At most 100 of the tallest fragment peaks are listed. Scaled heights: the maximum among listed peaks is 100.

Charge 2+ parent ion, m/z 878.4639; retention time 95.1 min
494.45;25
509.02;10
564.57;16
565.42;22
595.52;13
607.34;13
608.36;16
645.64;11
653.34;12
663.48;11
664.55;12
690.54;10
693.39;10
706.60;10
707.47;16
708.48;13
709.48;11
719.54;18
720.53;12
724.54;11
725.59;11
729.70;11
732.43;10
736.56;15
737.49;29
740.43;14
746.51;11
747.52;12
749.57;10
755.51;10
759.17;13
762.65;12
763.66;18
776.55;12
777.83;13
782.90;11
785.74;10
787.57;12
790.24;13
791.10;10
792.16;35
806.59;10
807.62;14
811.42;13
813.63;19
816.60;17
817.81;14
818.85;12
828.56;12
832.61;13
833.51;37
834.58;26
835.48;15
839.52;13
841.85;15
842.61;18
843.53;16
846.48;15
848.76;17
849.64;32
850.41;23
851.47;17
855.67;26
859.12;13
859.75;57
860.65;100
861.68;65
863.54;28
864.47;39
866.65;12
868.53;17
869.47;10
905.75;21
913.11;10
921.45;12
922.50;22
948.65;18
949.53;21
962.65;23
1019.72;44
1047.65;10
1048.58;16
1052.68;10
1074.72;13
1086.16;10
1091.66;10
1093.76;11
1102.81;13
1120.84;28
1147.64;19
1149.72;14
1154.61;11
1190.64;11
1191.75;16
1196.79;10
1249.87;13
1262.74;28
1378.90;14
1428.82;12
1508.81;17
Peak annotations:
* 494.45 = y4
* 720.53 = y6
* 834.58 = y7
* 905.75 = y8
* 962.65 = y9
* 1019.72 = y10
* 1120.84 = y11
* 1249.87 = y12
* 1378.90 = y13
* 737.49 = b6
* 922.50 = b9
* 1149.72 = b11
* 1262.74 = b12
* 1508.81 = b14
* 816.60 = y7-H2O
* 776.55 = b7-H2O
* 833.51 = b8-H2O
* 608.36 = a5
* 835.48 = y7 iso1
Peptide matches:
  TYIEETGGANIIFVTK (0.99)
Mods: none; Calculated mass: 1754.9091 Da; Precursor mass error: +2.4 ppm; Share of listed intensity explained: 23%; Bonds covered: 11 of 15; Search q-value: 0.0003; Source protein: branched-chain-amino-acid transaminase (SAMN02745229_02209, A0A1M5ZF97); Location: 216-231; Protein's organism: Butyrivibrio fibrisolvens; Residues whose order the peaks leave open: T1-I3, F13-V14, T15-K16

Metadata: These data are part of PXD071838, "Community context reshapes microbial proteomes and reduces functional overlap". Digestion: trypsin. Frag. method: CID. Fragment m/z values are accurate only to about 0.5.